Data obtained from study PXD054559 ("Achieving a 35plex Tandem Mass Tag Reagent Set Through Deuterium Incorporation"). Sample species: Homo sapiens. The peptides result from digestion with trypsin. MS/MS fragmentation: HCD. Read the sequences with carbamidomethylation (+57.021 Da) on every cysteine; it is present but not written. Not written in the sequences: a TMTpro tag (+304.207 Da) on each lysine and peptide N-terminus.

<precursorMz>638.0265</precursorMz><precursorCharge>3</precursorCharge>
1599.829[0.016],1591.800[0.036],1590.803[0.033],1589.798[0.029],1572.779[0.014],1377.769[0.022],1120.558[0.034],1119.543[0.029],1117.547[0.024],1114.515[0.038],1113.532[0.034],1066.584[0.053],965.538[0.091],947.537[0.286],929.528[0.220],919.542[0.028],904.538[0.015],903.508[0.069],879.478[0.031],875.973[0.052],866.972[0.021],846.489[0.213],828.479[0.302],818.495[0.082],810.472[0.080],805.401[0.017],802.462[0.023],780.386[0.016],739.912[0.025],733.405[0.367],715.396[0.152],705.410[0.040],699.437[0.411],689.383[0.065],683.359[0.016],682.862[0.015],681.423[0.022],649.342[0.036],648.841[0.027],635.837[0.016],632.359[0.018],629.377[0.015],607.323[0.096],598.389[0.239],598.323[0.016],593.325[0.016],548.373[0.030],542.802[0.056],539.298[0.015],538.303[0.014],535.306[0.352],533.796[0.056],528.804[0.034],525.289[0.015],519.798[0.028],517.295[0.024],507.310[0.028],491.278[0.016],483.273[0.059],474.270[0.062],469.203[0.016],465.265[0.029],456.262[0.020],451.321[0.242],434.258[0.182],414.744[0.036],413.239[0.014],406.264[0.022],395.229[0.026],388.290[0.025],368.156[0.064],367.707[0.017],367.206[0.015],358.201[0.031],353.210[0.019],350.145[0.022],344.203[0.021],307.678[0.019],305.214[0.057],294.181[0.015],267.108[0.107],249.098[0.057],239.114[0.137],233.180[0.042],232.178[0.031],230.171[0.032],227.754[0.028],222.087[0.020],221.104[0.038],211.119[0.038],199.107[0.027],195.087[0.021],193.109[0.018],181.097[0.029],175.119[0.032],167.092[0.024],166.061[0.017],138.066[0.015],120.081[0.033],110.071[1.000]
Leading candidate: ETPTLTHETFK (99%)
PTMs: only the fixed ones
Molecular formula: C74[13C]14H140N16[15N]4O26
Theoretical neutral mass: 1911.0599 Da
Mass error: -1.2 ppm
Explained intensity: 82%
Backbone bonds with an ion: 10 of 10
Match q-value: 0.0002
From protein: Ectonucleoside triphosphate diphosphohydrolase 6 (ENTPD6, O75354)
Species: Homo sapiens
What each peak is:
imm. H 110.071
y3 699.437
b4 733.405
b2 535.306
y4 828.479
b6 947.537
y1 451.321
y2 598.389
b6-H2O 929.528
b5 846.489
b1 434.258
b4-H2O 715.396
int. TH 239.114
int. HE 267.108
b8^2 607.323
y5 965.538
a5 818.495
y4-H2O 810.472
y9^2 689.383
int. THE 368.156
y5-H2O^2 474.270
y5^2 483.273
int. HE-H2O 249.098
intact tag 305.214
b7^2 542.802
y6^2 533.796
y6 1066.584
a4 705.410
int. TH-CO 211.119
int. TH-H2O 221.104
y4^2 414.744
b9-H2O^2 iso1 649.342
imm. F 120.081
int. TP-H2O 181.097
a6 919.542
a2 507.310
b9-H2O^2 648.841
int. TP 199.107
y10^2 739.912
b2-H2O 517.295
int. THE-H2O 350.145
y9 1377.769
y3-H2O 681.423
a1 406.264
b3 632.359
int. THET 469.203
b8-H2O^2 598.323
int. TPTL 413.239